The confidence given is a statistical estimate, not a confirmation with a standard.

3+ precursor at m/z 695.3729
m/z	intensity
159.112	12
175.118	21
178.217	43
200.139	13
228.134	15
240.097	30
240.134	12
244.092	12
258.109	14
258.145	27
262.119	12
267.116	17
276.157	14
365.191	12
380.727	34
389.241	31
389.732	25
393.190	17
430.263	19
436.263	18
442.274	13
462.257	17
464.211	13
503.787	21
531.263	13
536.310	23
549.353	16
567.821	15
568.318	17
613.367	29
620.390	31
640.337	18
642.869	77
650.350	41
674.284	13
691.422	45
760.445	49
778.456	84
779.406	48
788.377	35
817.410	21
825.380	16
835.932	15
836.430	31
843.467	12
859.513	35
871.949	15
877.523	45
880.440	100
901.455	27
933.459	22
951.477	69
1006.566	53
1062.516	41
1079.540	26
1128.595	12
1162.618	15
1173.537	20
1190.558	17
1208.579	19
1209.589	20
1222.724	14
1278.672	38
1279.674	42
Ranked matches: {"KAHVLAASVEQATQNFLEK": 0.99}
PTMs: none
Chemical formula: C92H150N26O29
Theoretical neutral mass: 2083.1062 Da
Backbone bonds with an ion: 13 of 18
Protein match: Catenin alpha-2 (CTNNA2, P26232)
Protein positions: 56-74
Protein's organism: Homo sapiens
Neutral mass: 2083.097 Da
Order not fixed by the main ion series: K1-A2, H3-V4, A12-Q14, E18-K19
Marked peaks:
276.157  y2
389.241  y3
536.310  y4
650.350  y5
200.139  b2
436.263  b4
549.353  b5
620.390  b6
691.422  b7
778.456  b8
389.732  b8++
877.523  b9
1006.566  b10
503.787  b10++
567.821  b11++
258.145  y2-H2O
933.459  y8-NH3
531.263  y9-NH3++
1190.558  y10-NH3
760.445  b8-H2O
380.727  b8-H2O++
859.513  b9-H2O
430.263  b9-H2O++
568.318  b11++ iso1

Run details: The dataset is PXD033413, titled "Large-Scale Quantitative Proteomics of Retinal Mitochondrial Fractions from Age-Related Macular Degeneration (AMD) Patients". This sample is of Homo sapiens origin. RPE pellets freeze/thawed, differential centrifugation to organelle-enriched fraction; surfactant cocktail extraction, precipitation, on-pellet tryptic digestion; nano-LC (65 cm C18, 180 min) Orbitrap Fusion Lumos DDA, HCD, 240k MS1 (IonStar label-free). Experimental condition: material: retinal pigment epithelium, organelle-enriched fraction; clinical group: no AMD (Minnesota Grading System stage 1). Peptides were produced with trypsin as the protease. Instrument: Orbitrap Fusion Lumos.